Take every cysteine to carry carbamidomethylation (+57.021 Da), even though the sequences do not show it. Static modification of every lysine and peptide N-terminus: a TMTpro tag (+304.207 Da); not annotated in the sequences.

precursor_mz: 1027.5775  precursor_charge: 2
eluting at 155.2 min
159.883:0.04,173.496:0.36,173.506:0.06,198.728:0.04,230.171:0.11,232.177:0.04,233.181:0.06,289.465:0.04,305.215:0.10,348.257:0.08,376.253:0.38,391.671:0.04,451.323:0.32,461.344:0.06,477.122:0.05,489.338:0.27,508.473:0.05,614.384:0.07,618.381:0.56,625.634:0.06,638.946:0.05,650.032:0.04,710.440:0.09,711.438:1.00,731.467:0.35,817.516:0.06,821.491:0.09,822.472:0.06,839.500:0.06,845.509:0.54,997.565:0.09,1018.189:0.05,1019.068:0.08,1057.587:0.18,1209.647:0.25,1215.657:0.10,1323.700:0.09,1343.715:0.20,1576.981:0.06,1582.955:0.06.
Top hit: AIEINPDSAQPYK
P(correct): 99%
Elemental formula: C80[13C]14H150N18[15N]4O28
Calculated monoisotopic mass: 2053.1341 Da
Bonds covered: 10 of 12
Protein's organism: Mus musculus
Observed mass: 2053.140 Da
Order not shown by the fragments: P6-D7, S8-A9
Peak annotations:
451.323	y1+
614.384	y2+
711.438	y3+
839.500	y4+
997.565	y6+
1209.647	y8+
1323.700	y9+
376.253	b1+
489.338	b2+
618.381	b3+
731.467	b4+
845.509	b5+
1057.587	b7+
1215.657	b9+
1343.715	b10+
821.491	y4-H2O+
822.472	y4-NH3+
348.257	a1+
461.344	a2+
817.516	a5+
1019.068	precursor-NH3++
305.215	tag ion

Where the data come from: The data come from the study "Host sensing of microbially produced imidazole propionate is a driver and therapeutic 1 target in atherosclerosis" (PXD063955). The sample is from Mus musculus. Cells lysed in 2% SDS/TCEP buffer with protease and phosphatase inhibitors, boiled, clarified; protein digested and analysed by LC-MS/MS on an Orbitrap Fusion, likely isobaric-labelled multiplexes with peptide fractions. Digested with trypsin. MS instrument: Orbitrap Fusion | fragmentation: HCD.